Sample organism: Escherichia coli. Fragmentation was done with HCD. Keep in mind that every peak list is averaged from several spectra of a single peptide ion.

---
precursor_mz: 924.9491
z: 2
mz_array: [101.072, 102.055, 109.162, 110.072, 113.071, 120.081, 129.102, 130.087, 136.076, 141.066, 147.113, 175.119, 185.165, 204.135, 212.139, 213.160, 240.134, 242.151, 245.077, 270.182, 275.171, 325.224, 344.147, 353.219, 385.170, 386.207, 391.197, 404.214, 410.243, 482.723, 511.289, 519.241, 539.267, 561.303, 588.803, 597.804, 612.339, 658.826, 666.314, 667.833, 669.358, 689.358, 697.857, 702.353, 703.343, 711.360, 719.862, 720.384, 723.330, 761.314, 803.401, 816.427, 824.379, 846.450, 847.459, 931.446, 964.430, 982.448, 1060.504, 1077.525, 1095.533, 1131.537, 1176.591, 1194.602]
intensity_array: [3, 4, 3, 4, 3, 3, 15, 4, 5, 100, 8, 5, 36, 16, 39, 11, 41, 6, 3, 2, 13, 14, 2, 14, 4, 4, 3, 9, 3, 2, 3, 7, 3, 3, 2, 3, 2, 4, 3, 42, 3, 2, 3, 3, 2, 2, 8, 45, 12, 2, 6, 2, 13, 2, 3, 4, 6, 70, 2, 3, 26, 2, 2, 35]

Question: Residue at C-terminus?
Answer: K (lysine).

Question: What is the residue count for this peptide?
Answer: Peptide length = 18 residues.

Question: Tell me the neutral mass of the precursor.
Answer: Using (m/z − 1.00728) × 2, the mass is 1847.884 Da.

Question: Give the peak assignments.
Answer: 101.072 = a1; 102.055 = imm. E; 110.072 = imm. H; 120.081 = imm. F; 129.102 = y1-18; 130.087 = y1-17; 147.113 = y1; 204.135 = y2; 270.182 = internal-VIG; 275.171 = y3; 386.207 = y4-18; 404.214 = y4; 482.723 = y10-18^2; 519.241 = y5; 539.267 = y11-18^2; 588.803 = y12-18^2; 597.804 = y12^2; 666.314 = y6; 723.330 = y7; 824.379 = y8; 964.430 = y10-18; 982.448 = y10; 1077.525 = y11-18; 1095.533 = y11; 1176.591 = y12-18; 1194.602 = y12

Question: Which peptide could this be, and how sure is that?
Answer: {"QHGKGM[+15.9949]VIGTTGFDEAGK": "98%"}

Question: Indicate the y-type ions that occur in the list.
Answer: y1, y2, y3, y4, y5, y6, y7, y8, y10, y11 and y12.